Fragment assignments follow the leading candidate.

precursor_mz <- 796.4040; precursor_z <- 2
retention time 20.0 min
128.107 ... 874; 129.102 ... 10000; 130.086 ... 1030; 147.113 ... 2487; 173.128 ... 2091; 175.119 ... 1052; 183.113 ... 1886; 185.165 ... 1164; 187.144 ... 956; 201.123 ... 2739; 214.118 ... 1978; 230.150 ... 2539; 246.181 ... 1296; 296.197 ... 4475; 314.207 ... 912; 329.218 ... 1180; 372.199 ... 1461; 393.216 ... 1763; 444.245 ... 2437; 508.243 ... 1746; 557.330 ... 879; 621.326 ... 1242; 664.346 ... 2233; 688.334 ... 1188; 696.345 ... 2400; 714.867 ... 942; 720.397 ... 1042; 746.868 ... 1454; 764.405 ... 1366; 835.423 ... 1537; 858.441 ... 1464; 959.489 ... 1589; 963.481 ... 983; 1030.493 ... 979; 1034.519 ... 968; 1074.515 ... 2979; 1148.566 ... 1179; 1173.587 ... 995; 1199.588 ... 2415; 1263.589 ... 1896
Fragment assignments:
| m/z | ion |
|---|---|
| 147.113 | y1 +K |
| 246.181 | y2 +V |
| 393.216 | y3 +M[Oxidation] |
| 508.243 | y4 +D |
| 621.326 | y5 +L |
| 720.397 | y6 +V |
| 835.423 | y7 +D |
| 963.481 | y8 +Q |
| 1034.519 | y9 +A |
| 1148.566 | y10 +N |
| 1263.589 | y11 +D |
| 696.345 | y12^2 +K |
| 746.868 | y13^2 +T |
| 201.123 | b2 +VT |
| 329.218 | b3 +K |
| 444.245 | b4 +D |
| 1199.588 | b11 |
| 129.102 | y1-H2O |
| 130.086 | y1-NH3 |
| 557.330 | y5-CH4SO |
| 664.346 | y12-CH4SO^2 |
| 714.867 | y13-CH4SO^2 |
| 183.113 | b2-H2O |
| 173.128 | a2 |
| 764.405 | p-CH4SO^2 |
| 230.150 | internal-TK |
Putative peptide: VTKDNAQDVLDM[Oxidation]VK, probability 99%
Cleavages seen: 13 of 13 | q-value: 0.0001 | Protein: D-galactose/methyl-galactoside binding periplasmic protein MglB (mglB_1, C7G6J4) | Location: 370-383 | Organism: Roseburia intestinalis | Precursor neutral mass: 1590.793 Da

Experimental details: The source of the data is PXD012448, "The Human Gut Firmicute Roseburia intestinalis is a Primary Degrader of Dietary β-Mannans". The specimen is from Roseburia intestinalis L1-82. Experimental condition: strain: L1-82; genome: PRJNA30005; medium: YCFA with 0.5% glucose; time: mid-exponential phase. The digesting enzyme was trypsin. The mass spectrometer used was Q Exactive, with HCD as the fragmentation method.